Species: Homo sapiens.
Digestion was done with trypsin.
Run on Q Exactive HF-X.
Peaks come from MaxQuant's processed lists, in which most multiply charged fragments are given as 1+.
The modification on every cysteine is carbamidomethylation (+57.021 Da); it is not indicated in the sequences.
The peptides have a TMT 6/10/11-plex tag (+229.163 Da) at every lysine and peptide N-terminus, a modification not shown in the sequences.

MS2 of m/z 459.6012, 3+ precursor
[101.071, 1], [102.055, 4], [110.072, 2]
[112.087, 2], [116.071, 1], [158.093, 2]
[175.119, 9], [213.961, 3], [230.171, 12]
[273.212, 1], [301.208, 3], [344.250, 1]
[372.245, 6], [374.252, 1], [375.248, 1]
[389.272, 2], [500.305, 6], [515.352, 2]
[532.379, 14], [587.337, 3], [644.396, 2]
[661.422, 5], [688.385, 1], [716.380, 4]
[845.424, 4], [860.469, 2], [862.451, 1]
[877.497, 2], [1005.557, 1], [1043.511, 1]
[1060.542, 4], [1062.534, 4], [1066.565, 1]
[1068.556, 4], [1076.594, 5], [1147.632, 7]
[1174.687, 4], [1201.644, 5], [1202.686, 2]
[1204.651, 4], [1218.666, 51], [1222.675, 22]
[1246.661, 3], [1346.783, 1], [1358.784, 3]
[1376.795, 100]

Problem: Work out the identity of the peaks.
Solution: 175.119: y1, 532.379: y2, 661.422: y3, 877.497: y5, 500.305: b3, 587.337: b4, 716.380: b5, 845.424: b6, 1202.686: b7, 158.093: y1-17, 515.352: y2-17, 644.396: y3-17, 860.469: y5-17, 688.385: a5, 1174.687: a7, 1376.795: precursor, 101.071: imm. Q, 102.055: imm. E, 112.087: imm. R-17, 230.171: whole tag

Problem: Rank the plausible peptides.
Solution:
#1 QAASEEKR | secure

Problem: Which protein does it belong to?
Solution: NF-kappa-B essential modulator (IKBKG, Q9Y6K9), residues 218 to 225.